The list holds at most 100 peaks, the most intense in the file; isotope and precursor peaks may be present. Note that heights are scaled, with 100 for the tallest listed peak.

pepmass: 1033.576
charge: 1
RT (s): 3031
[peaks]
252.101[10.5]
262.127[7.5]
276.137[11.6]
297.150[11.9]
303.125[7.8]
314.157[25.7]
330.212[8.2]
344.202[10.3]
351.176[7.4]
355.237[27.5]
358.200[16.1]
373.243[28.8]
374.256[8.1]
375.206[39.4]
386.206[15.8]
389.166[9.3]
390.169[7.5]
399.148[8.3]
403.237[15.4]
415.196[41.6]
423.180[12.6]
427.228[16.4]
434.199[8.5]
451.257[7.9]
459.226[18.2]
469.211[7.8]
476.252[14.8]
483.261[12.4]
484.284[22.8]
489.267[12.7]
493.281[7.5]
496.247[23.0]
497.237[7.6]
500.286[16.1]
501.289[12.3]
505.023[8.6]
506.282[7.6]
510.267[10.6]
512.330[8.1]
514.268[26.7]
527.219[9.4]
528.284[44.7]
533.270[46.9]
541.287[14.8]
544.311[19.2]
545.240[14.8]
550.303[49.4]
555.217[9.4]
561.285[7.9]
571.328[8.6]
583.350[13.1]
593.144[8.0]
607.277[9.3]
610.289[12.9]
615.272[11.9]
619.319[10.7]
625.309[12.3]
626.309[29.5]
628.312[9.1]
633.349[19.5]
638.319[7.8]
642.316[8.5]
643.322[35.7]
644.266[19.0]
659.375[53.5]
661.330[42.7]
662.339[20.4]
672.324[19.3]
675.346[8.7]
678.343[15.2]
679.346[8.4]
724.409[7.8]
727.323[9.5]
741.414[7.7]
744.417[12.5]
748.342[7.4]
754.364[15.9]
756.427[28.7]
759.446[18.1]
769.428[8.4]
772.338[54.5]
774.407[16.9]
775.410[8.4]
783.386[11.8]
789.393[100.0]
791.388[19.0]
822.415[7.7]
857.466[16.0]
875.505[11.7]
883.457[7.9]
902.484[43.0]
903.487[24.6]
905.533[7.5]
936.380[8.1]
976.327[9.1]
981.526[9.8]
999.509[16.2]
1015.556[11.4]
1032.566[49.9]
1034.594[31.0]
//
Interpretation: FQVTGQQII
Estimated probability: 0.95
Chemical formula: C47H76N12O14
Calculated monoisotopic mass: 1032.5604 Da
Intensity explained: 36%
Cleavages seen: 7 of 8
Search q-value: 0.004
Precursor neutral mass: 1032.569 Da
Stretches of unproven order: F1-Q2
Fragment assignments: b2 276.14 | y3-H2O 355.24 | y3 373.24 | b3 375.21 | internal QVTG 386.21 | internal TGQQ 415.20 | internal GQQI 427.23 | b4-NH3 459.23 | b4 476.25 | y4-NH3 484.28 | b5 533.27 | y5-NH3 541.29 | b6-H2O 643.32 | y6 659.38 | b6 661.33 | b6 M+1 662.34 | y7-NH3 741.41 | b7 789.39 | b8 902.48 | b8 M+1 903.49 | precursor-H2O 1015.56

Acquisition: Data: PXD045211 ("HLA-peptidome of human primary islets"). The sample under study is from Homo sapiens. Sample details: material: pancreatic islets; clinical group: non-diabetic donor; treatment: none (untreated); extract: HLA class I-bound peptides (W6/32 immunoprecipitation). Data were acquired on peptides that had not been treated with a protease. Instrument for these spectra: timsTOF SCP.